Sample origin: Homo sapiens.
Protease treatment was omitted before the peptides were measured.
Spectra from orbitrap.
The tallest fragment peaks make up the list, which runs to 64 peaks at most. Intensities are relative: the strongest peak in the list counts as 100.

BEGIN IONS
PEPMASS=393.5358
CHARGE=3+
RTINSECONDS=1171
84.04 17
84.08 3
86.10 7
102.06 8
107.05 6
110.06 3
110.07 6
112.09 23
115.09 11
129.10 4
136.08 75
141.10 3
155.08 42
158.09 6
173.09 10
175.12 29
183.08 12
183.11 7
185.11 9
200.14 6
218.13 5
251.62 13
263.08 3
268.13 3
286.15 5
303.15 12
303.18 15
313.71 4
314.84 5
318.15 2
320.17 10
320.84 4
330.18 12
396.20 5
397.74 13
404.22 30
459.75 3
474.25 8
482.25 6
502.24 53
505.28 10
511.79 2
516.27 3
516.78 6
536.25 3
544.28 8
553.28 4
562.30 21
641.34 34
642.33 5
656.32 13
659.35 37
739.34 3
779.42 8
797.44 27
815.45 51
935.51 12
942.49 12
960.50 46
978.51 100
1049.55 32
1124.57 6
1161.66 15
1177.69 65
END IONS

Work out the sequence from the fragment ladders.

At charge 3+, a precursor m/z of 393.5358 gives a neutral mass of 1177.586 Da.

y series, read from the C-terminus, beginning at water plus a proton (19.018):
y1 175.12: +156.10 = R
y2 303.18: +128.06 = Q
y3 404.22: +101.04 = T
y4 505.28: +101.06 = T
y5 562.30: +57.02 = G
y6 659.35: +97.05 = P
y7 815.45: +156.10 = R
y8 978.51: +163.06 = Y
y9 1049.55: +71.04 = A
Last y -> MH+ (whole peptide): 129.04 = E

The matched peptide is EAYRPGTTQR, calculated mass 1177.584 Da.

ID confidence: very high
Assignments:
* 84.04 = imm. E-H2O
* 102.06 = a(1)
* 112.09 = imm. R-NH3
* 136.08 = imm. Y
* 155.08 = int(PG)
* 158.09 = y(1)-NH3
* 173.09 = a(2)
* 175.12 = y(1)
* 183.08 = b(2)-H2O
* 251.62 = b(4)-H2O 2+
* 286.15 = y(2)-NH3
* 303.18 = y(2)
* 320.17 = int(YR)
* 330.18 = y(6) 2+
* 404.22 = y(3)
* 474.25 = int(YRPG)
* 502.24 = b(4)-H2O
* 505.28 = y(4)
* 516.27 = y(9)-H2O 2+
* 544.28 = y(5)-H2O
* 562.30 = y(5)
* 641.34 = y(6)-H2O
* 642.33 = y(6)-NH3
* 656.32 = b(6)-H2O
* 659.35 = y(6)
* 797.44 = y(7)-H2O
* 815.45 = y(7)
* 960.50 = y(8)-H2O
* 978.51 = y(8)
* 1049.55 = y(9)